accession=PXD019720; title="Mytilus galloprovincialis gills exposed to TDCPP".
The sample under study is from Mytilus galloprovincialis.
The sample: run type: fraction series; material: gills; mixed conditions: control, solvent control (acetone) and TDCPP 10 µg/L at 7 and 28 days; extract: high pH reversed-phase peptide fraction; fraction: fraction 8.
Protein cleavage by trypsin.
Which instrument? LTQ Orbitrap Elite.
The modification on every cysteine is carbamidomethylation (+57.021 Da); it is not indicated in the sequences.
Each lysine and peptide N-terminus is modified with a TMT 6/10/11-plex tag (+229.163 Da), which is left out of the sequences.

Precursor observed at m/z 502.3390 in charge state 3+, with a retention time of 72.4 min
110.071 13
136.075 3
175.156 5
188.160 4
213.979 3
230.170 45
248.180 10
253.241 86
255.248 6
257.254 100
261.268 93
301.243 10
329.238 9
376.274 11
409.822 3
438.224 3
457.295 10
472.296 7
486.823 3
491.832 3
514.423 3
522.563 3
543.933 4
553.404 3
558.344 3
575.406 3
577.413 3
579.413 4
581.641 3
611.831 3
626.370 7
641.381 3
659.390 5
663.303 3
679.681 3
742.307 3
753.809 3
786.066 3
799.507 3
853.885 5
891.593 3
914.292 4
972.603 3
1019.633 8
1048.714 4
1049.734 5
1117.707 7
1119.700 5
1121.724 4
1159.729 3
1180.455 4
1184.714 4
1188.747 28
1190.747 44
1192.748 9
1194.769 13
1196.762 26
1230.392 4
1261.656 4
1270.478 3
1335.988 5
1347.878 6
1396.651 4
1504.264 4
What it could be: {"VQTTLKK": "90%"}
Formula: C60[13C]12H128N13[15N]3O17
Precursor mass error: -0.4 ppm
Matched intensity: 14%
Cleavages seen: 5 of 6
Measured neutral mass: 1503.995 Da
Fragment matches: {"intact tag": 230.170, "y1": 376.274, "b2": 457.295, "a1": 301.243, "b1": 329.238, "b4": 659.390, "y5": 1048.714, "b4-18": 641.381, "b3": 558.344}